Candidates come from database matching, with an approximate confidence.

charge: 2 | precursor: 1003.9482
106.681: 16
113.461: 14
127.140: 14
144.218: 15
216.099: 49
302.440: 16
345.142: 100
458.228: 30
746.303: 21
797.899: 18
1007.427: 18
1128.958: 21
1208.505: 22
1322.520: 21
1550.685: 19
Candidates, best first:
1. TNEIINNSNNFYDSM[Oxidation]SK	good
Modifications: oxidation on M15; Elemental formula: C83H127N23O33S; Error: +6.5 ppm; Intensity explained: 66%; Backbone bonds with an ion: 7 of 16; Protein: Saccharolysin (PRD1, P25375); Observed mass: 2005.882 Da; Stretches of unproven order: T1-N2, I5-N6, S8-N9, N10-F11, Y12-K17
What each peak is: b2 at 216.10, b3 at 345.14, b4 at 458.23, y6 at 746.30, y8 at 1007.43, y10 at 1208.51, y11 at 1322.52

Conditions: The sample comes from Saccharomyces cerevisiae. Experimental condition: material: mitochondria; genotype: wild type; method: Orbitrap Exploris 480, DDA positive mode. The protease here was trypsin. Fragment ions were generated by HCD.